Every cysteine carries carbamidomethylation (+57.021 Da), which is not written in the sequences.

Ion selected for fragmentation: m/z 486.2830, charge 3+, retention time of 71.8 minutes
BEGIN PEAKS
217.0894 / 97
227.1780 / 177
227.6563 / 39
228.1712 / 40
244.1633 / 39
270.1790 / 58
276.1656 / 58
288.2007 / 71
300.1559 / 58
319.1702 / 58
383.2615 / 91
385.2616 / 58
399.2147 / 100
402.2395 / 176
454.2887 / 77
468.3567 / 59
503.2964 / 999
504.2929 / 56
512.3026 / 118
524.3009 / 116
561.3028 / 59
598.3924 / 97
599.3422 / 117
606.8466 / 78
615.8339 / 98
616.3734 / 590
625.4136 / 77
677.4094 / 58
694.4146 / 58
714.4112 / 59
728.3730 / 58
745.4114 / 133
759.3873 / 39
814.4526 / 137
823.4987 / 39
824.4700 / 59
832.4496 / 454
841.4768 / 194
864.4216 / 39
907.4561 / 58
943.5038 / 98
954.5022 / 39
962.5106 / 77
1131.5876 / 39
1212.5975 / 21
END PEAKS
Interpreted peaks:
288.2007: y2+ +LR
402.2395: y3+ +N
503.2964: y4+ +T
616.3734: y5+ +L
745.4114: y6+ +E
832.4496: y7+ +S
1131.5876: y10+ +GLE
615.8339: y11++ +V
227.1780: b2+ +IL
383.2615: b4+ +VG
841.4768: b8+
599.3422: y5-NH3+
814.4526: y7-H2O+
694.4146: b7-H2O+
270.1790: int LVG
300.1559: int GLE
Assignment: ILVGLESELTNLR (secure, 99%)
PTMs: none | Chemical formula: C64H113N17O21 | Error: -1.7 ppm | Intensity explained: 65% | Backbone bonds with an ion: 9 of 12 | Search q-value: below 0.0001 | Precursor neutral mass: 1455.827 Da | Order not shown by the fragments: L5-E6, L12-R13

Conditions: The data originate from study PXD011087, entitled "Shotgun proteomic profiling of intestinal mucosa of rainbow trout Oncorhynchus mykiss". The sample derives from Oncorhynchus mykiss. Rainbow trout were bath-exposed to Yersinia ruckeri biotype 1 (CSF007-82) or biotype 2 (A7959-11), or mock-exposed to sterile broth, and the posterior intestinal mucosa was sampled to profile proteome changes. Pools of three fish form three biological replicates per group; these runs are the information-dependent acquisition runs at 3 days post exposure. Experimental condition: material: posterior intestinal mucosa; treatment: mock exposure (sterile tryptic soya broth); time: 3 days post exposure; extract: FASP tryptic digest. Digestion was done with trypsin. Acquisition instrument: TripleTOF 5600.